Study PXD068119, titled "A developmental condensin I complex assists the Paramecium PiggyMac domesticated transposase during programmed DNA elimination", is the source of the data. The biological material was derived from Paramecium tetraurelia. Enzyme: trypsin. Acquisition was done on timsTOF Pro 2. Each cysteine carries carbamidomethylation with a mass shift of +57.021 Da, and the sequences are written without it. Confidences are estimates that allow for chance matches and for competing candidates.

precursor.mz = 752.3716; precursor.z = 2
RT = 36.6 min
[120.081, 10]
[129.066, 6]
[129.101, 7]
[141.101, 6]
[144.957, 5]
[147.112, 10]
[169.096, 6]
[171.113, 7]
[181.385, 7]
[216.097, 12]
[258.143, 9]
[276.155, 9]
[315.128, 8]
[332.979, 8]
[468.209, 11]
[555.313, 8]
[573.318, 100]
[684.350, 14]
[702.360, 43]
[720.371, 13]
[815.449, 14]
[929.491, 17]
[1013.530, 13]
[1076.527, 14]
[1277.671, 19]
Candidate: IGEQM[+15.9949]NIEPSIQ[+0.9840]K, confident, 99%
Calculated monoisotopic mass: 1502.7287 Da; Explained intensity: 73%; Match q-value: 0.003; Protein match: PiggyBac transposable element-derived protein domain-containing protein (GSPATT00012475001, A0D1N4); Measured neutral mass: 1502.729 Da
Annotation: {"y1": 147.11, "y2": 276.16, "y5": 573.32, "y6": 702.36, "y7": 815.45, "y8": 929.49, "y9": 1076.53, "b2": 171.11, "y1-H2O": 129.10, "y2-H2O": 258.14, "y5-H2O": 555.31, "y6-H2O": 684.35, "parent-CH4SO²⁺": 720.37, "internal GEQ": 315.13}